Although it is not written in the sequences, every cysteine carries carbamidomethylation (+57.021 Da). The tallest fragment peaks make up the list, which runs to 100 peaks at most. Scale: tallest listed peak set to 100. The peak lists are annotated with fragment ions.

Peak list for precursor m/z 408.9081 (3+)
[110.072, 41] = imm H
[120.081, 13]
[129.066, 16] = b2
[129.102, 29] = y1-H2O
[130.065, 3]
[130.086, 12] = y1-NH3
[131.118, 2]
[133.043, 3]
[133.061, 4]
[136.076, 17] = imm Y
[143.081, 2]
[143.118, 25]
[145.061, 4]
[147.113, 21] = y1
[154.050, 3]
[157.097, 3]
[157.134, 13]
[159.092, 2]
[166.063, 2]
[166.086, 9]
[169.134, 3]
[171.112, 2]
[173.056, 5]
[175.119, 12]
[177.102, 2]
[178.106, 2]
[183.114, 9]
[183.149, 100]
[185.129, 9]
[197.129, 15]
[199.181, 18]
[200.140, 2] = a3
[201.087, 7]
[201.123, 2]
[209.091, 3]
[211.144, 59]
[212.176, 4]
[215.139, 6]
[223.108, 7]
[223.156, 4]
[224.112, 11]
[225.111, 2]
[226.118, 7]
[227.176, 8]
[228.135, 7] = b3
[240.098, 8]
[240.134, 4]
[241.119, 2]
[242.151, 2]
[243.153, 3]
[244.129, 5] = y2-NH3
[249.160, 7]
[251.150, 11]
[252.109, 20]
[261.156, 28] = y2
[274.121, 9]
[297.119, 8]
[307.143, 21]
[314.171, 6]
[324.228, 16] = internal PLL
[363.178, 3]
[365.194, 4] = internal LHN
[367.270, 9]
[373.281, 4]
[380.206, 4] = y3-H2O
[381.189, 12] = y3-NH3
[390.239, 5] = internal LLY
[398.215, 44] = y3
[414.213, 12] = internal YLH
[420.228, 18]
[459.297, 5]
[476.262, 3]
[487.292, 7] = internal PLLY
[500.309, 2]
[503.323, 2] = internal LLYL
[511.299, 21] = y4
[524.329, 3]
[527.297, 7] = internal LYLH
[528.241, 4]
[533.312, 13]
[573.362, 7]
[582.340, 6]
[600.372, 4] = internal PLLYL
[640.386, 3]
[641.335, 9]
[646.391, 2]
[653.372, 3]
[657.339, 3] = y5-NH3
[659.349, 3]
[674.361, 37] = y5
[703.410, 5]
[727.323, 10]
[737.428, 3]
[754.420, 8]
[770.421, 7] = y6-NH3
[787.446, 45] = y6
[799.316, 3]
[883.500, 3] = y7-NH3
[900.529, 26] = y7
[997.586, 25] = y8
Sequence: AGVPLLYLHNK (secure, 99%)
Precursor error: -0.1 ppm | Explained intensity: 43% | Backbone bonds with an ion: 9 of 10 | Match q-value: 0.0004

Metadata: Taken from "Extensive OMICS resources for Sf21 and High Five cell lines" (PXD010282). Species in the dataset: Spodoptera frugiperda and Trichoplusia ni. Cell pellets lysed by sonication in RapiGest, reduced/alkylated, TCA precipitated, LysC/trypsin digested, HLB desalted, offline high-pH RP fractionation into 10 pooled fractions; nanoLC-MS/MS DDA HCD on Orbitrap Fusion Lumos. Sample conditions: strain: Sf21; material: cells; extract: tryptic peptides, high pH reversed-phase prefractionated; method: MaxQuant Andromeda peak list, HCD FTMS. The proteins had been digested by trypsin. Where isotope peaks gave a fragment's charge, it was converted to its singly charged m/z.